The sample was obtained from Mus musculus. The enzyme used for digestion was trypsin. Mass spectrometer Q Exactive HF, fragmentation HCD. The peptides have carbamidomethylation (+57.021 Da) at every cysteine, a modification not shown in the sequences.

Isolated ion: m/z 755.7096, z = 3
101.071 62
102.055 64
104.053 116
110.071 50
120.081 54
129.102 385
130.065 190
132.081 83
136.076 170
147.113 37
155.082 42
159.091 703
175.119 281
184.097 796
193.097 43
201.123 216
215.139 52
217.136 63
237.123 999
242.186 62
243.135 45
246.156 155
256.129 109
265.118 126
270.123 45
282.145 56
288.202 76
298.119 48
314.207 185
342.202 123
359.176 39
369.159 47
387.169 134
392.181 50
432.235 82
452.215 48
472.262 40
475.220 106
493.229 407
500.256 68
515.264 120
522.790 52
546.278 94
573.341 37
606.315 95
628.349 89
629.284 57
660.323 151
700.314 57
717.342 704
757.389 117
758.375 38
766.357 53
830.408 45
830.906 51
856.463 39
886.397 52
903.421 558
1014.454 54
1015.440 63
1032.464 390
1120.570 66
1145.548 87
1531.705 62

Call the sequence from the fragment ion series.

Neutral mass 2264.107 Da (precursor m/z 755.7096, 3+).

From the C-terminus, the y series, with water plus one proton (19.018) as its origin:
y1 175.119: +156.101 = R
y2 246.156: +71.037 = A
y3 432.235: +186.079 = W
y4 546.278: +114.043 = N
y5 660.323: +114.045 = N
y6 717.342: +57.019 = G
y7 903.421: +186.079 = W
y8 1032.464: +129.043 = E
y9 1145.548: +113.084 = L/I
y(n) 1531.705: +386.157 = a gap of unknown composition
What is left from the last y ion to MH+: 733.41 = a gap of unknown composition

b series read N-terminus first; origin at a proton (1.007):
b2 265.118: +264.111 = a gap (could be T + Y, in either order)
b(n) 493.229: +228.111 = a gap (could be D + L/I, or E + V, or M + P, in either order)
b(n) 606.315: +113.086 = L/I
b(n) 1120.570: +514.255 = a gap of unknown composition

From b 606.315, y 1531.705 and the neutral mass: 128.10 = K

Reading, N- to C-terminus: <264.111><228.111>LK<386.157>LEWGNNWAR (unresolved stretches are given as masses). L is written for L/I.

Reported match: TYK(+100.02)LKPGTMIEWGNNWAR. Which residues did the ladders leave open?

264.111 Da is TY, whose residues add up to 264.111.
228.111 Da is K(+100.02), whose residues add up to 228.111.
386.157 Da is PGTM, whose residues add up to 386.162.
Its calculated mass is 2264.105 Da, and the precursor gives 2264.107.

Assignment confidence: 0.99
Ion assignments:
Imm-E	102.055
Imm-M	104.053
Imm-Y	136.076
int PG	155.082
Imm-W	159.091
y(1)	175.119
int IE-CO	215.139
a(2)	237.123
int LK	242.186
int IE	243.135
y(2)	246.156
int PGT	256.129
b(2)	265.118
int K(+100.02)L-CO	314.207
int K(+100.02)L	342.202
y(6)^2+	359.176
int PGTM	387.169
int YK(+100.02)	392.181
y(3)	432.235
y(7)^2+	452.215
b(3)-H2O	475.220
b(3)	493.229
int PGTMI	500.256
y(4)	546.278
b(4)	606.315
y(5)	660.323
y(6)-NH3	700.314
y(6)	717.342
y(13)^2+	766.357
y(14)^2+	830.408
y(14)^2+ 13C	830.906
y(7)-NH3	886.397
y(7)	903.421
y(8)-H2O	1014.454
y(8)-NH3	1015.440
y(8)	1032.464
b(9)	1120.570
y(9)	1145.548
y(13)	1531.705